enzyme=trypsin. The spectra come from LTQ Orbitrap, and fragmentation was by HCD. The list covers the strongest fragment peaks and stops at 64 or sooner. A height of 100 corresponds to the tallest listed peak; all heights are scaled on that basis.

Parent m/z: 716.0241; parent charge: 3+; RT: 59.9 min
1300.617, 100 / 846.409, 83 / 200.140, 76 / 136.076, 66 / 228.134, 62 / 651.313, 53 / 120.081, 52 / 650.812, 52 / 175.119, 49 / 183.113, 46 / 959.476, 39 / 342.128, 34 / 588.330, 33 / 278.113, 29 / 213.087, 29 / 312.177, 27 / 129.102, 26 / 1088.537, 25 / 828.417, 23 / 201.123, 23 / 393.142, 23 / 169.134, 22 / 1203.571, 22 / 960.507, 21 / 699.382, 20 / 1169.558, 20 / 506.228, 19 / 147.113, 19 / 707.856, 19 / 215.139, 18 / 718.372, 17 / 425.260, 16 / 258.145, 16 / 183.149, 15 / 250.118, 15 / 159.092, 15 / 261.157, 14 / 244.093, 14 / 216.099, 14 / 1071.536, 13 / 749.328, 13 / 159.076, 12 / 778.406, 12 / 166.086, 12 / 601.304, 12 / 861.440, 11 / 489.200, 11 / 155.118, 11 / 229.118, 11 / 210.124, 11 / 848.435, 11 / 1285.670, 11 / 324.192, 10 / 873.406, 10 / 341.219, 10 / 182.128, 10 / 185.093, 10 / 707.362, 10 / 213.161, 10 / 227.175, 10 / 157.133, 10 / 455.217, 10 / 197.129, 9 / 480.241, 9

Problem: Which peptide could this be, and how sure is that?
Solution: QVINYDLPDEIEEYIHR
Chance of being right: 99%

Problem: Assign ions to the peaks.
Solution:
175.12: y1+
312.18: y2+
425.26: y3+
588.33: y4+
846.41: y6+
1088.54: y8+
1203.57: y9+
650.81: y10++
707.36: y11++
228.13: b2+
341.22: b3+
210.12: b2-H2O+
324.19: b3-NH3+
601.30: b5-NH3+
828.42: b7-H2O+
1169.56: b10-H2O+
200.14: a2+
185.09: int(PD-CO)
201.12: int(DL-CO)
213.09: int(PD)
213.16: int(VI)
229.12: int(DL)
250.12: int(NY-CO)
278.11: int(NY)
342.13: int(PDE)
393.14: int(NYD)
455.22: int(LPDE)
506.23: int(INYD)
136.08: immonium Y
651.31: y10++ isotope

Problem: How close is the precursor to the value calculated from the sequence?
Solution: The error is +5.9 ppm, given a calculated m/z of 716.0199.